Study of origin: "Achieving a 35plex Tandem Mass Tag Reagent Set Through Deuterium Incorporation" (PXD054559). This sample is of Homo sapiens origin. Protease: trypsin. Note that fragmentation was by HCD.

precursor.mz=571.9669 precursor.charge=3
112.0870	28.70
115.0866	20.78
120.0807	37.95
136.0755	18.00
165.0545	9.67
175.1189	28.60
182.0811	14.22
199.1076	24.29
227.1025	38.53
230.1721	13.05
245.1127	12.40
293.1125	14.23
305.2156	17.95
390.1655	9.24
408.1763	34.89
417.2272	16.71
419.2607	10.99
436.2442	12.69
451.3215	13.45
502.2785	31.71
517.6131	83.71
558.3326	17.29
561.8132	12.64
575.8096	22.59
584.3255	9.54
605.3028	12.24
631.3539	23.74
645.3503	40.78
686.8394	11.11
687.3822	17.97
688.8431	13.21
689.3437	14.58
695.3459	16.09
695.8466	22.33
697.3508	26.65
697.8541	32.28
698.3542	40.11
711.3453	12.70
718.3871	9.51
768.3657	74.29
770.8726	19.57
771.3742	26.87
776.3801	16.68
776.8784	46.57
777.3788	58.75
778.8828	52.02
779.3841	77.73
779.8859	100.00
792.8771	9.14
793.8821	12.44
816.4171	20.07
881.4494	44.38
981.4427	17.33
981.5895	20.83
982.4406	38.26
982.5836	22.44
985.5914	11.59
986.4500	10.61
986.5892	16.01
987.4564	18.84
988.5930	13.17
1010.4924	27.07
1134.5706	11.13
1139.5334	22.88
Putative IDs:
- [TMTpro]-NREELGFRPEY - 0.99
Modified residues: a TMTpro tag on the N-terminus; Monoisotopic mass: 1712.8807 Da; Explained intensity: 32%; Bonds covered: 9 of 10; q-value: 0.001; Species: Homo sapiens; Observed mass: 1712.879 Da; Order not fixed by the main ion series: P9-E10
Annotation: 182.08 is y1, 408.18 is y3, 711.35 is y5, 768.37 is y6, 881.45 is y7, 1010.49 is y8, 1139.53 is y9, 419.26 is b1, 417.23 is b4++, 502.28 is b6++, 575.81 is b7++, 293.11 is y2-H2O, 390.17 is y3-H2O, 558.33 is b2-NH3, 816.42 is b4-NH3, 645.35 is b8-NH3++, 112.09 is imm(R-NH3), 120.08 is imm(F), 136.08 is imm(Y), 305.22 is whole tag